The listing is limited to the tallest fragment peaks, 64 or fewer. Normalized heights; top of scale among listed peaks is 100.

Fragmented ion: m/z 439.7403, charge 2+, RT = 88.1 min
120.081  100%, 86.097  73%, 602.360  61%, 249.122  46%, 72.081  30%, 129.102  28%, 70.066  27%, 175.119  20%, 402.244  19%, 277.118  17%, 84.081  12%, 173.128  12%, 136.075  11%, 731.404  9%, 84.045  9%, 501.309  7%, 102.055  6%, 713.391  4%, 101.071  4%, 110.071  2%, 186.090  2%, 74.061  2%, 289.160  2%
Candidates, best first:
* FETVLNR: 0.99
Mods: none; Molecular formula: C39H63N11O12; Precursor mass error: +0.3 ppm; Matched intensity: 80%; Bonds covered: 6 of 6; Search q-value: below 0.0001; Neutral mass: 877.466 Da
Labelled peaks:
120.081  100% [Imm-F], 86.097  73% [Imm-L/I], 602.360  61% [y5], 249.122  46% [a2], 72.081  30% [Imm-V], 129.102  28% [none], 70.066  27% [none], 175.119  20% [y1], 402.244  19% [y3], 277.118  17% [b2], 84.081  12% [none], 173.128  12% [none], 136.075  11% [none], 731.404  9% [y6], 84.045  9% [Imm-E-H2O], 501.309  7% [y4], 102.055  6% [Imm-E], 713.391  4% [y6-H2O], 101.071  4% [none], 110.071  2% [none], 186.090  2% [none], 74.061  2% [Imm-T], 289.160  2% [y2]

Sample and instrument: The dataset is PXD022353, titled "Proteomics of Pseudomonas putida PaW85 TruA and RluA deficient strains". The sample was taken from Pseudomonas putida KT2440. Experimental condition: strain: PaW85 (KT2440 isogenic); material: whole cells; genotype: wild type; medium: M9 glucose + casamino acids; time: mid-log phase. Enzyme: trypsin. Spectra were acquired on LTQ Orbitrap XL.